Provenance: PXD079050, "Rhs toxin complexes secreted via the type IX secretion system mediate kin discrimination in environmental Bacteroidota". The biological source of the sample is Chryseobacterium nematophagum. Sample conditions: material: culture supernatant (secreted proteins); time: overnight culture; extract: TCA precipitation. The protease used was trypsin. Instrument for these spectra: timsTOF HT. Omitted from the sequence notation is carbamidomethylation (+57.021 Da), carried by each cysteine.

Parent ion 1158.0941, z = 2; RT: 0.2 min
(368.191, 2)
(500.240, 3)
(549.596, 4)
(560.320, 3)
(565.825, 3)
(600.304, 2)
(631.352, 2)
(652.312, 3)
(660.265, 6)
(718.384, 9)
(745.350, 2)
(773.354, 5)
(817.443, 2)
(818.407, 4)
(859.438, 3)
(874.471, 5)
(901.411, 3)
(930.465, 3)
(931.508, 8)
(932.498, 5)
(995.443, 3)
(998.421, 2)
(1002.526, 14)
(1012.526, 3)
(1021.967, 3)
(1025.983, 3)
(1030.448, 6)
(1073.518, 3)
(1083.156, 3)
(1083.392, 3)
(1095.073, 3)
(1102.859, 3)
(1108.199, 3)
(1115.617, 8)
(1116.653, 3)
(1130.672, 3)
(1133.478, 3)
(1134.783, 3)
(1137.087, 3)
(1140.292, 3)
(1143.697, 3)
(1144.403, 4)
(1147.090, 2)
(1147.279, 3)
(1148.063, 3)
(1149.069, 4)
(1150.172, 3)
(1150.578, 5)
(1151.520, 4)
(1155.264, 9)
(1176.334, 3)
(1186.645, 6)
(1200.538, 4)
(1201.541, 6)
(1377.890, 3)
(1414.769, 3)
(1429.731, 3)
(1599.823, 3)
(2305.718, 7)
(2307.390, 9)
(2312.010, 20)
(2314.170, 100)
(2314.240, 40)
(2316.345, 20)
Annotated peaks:
  500.240 b5
  560.320 y5
  631.352 y6
  660.265 b6
  718.384 y7
  745.350 a7
  773.354 b7
  817.443 y8
  874.471 y9
  901.411 b8
  931.508 y10
  1002.526 y11
  1030.448 b9
  1115.617 y12
  1149.069 prec-18(2+)
  1186.645 y13
  1200.538 b11
  1201.541 b11 isotope
  1414.769 y15
Possible sequences:
1) AAEDLCIQEVAIAGGVSANSALR	99%
Precursor error: +6.4 ppm
Cleavages seen: 14 of 22
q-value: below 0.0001
From protein: tRNA N6-adenosine threonylcarbamoyltransferase (tsaD, A0A3M7LBN7)
Residues: 261-283
Organism: Chryseobacterium nematophagum
Order not shown by the fragments: A1-L5, N19-R23